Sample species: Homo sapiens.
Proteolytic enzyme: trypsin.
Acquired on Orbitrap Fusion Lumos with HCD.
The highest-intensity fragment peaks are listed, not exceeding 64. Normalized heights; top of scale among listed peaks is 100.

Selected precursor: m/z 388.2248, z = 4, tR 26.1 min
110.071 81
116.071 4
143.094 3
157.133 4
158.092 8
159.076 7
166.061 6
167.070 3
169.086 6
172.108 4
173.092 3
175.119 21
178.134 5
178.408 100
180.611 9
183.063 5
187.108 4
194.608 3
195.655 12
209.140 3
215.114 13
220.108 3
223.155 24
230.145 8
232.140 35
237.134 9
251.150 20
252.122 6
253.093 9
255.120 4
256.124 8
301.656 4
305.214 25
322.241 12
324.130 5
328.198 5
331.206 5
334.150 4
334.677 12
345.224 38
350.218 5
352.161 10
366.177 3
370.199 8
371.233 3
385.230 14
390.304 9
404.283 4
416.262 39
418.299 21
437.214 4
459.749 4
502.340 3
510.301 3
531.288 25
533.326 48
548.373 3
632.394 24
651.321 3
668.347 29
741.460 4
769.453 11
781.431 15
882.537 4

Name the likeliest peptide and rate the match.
{"(tmtpro)-IDVHLHDALGR": "99%"}

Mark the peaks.
mz,ion
110.071,H immonium
158.092,y(1)-NH3
175.119,y(1)
209.140,VH-CO internal
215.114,y(2)-NH3
223.155,HL-CO internal
232.140,y(2)
237.134,VH internal
251.150,HL internal
253.093,HD internal
305.214,intact tag
324.130,HDA internal
328.198,y(3)-NH3
334.677,y(6)^2
345.224,y(3)
350.218,VHL internal
352.161,DVH internal
366.177,LHD internal
385.230,b(4)^2
390.304,a(1)
416.262,y(4)
418.299,b(1)
437.214,LHDA internal
459.749,y(8)^2
510.301,b(6)^2
531.288,y(5)
533.326,b(2)
632.394,b(3)
651.321,y(6)-NH3
668.347,y(6)
741.460,a(4)
769.453,b(4)
781.431,y(7)
882.537,b(5)

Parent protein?
Threonine--tRNA ligase, mitochondrial (TARS2, Q9BW92), residues 540 to 550.

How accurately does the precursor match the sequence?
Theoretical m/z = 388.2247, thus error = +0.2 ppm.

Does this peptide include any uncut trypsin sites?
No, none.

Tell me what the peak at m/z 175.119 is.
Peak at m/z 175.119, assigned y(1): the last residue (R), charge 1+.